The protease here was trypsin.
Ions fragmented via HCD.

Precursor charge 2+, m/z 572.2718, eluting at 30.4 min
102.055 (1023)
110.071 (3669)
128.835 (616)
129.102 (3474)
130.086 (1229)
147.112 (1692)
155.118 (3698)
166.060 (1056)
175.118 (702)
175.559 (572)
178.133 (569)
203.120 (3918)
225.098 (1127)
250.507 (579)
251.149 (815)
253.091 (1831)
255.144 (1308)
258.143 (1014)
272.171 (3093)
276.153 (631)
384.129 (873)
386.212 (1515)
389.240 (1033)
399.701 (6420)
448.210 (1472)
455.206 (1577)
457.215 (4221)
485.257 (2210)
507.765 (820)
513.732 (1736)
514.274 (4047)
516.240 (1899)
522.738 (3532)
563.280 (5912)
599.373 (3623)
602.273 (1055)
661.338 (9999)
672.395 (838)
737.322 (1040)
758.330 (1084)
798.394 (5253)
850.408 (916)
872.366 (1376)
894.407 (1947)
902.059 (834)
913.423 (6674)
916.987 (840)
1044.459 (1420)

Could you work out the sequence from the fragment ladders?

In neutral form, the 2+ precursor at m/z 572.2718 has a mass of 1142.529 Da.

Reading from the C-terminal end, the y series starts at water plus a proton (19.018):
y1 175.118: +156.100 = R
y2 272.171: +97.053 = P
y3 386.212: +114.041 = N
y4 514.274: +128.062 = Q
y5 661.338: +147.064 = F
y6 798.394: +137.056 = H
y7 913.423: +115.029 = D
y8 1044.459: +131.036 = M
The whole peptide (MH+) lies 99.08 above the last y ion, matching V

b series, N-terminal end first, starting from the mass of a proton (1.007):
b(n) 758.330: +757.323 = unidentified residues
b(n) 872.366: +114.036 = N
Subtract the last b ion from the whole peptide (MH+, less water): 253.16 = perhaps P + R (order unknown)

Answer: the peptide is VMDHFQNPR, with calculated mass 1142.529 Da.

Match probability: 99%
Assignments: 661.338 is y(5), 913.423 is y(7), 399.701 is y(6)^2+, 798.394 is y(6), 457.215 is y(7)^2+, 514.274 is y(4), 203.120 is a(2), 110.071 is imm H, 522.738 is y(8)^2+, 272.171 is y(2), 253.091 is int(DH), 513.732 is y(8)-H2O^2+, 386.212 is y(3), 448.210 is y(7)-H2O^2+, 1044.459 is y(8), 872.366 is b(7), 255.144 is y(2)-NH3, 225.098 is int(DH-CO), 758.330 is b(6), 384.129 is int(MDH), 175.118 is y(1)